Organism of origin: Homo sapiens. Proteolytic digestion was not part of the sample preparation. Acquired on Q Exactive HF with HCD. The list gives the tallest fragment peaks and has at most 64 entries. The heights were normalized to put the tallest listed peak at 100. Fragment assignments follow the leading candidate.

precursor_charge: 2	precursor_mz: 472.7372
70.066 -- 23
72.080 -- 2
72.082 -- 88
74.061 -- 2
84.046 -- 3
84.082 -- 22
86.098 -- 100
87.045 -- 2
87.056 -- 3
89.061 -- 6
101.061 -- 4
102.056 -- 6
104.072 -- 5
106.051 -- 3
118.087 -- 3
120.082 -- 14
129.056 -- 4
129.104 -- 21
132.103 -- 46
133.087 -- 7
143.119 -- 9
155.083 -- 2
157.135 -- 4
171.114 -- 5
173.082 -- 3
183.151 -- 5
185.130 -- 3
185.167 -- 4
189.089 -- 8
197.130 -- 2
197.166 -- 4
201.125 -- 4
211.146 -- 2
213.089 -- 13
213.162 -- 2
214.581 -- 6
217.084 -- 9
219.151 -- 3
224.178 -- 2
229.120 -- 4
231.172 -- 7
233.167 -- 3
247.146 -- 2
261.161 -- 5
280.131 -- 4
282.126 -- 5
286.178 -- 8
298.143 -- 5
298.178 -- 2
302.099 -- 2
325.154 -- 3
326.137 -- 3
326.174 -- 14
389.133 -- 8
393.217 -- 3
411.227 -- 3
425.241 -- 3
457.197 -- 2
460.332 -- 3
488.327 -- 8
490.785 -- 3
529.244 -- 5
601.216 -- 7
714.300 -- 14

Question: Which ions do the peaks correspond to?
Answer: 70.066 -> Imm-P | 72.080 -> Imm-V | 84.046 -> Imm-E-H2O | 86.098 -> Imm-L/I | 102.056 -> Imm-E | 132.103 -> y1 | 189.089 -> a2 | 213.162 -> y2-H2O | 217.084 -> b2 | 231.172 -> y2 | 302.099 -> internal-EGD | 326.174 -> internal-PDL | 389.133 -> b4 | 425.241 -> internal-PDLV | 601.216 -> b6 | 714.300 -> b7

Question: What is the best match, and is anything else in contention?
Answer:
* SEGDPDLVL - probable

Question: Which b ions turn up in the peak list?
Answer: b2, b4, b6 and b7.

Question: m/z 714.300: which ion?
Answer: The ion b7 accounts for m/z 714.300: the first 7 residues (SEGDPDL), charge 1+.

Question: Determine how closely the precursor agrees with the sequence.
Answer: Calc. m/z 472.7322, error +10.6 ppm.

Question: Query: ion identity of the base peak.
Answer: m/z 86.098 is assigned as Imm-L/I, that is, the immonium ion of leucine or isoleucine.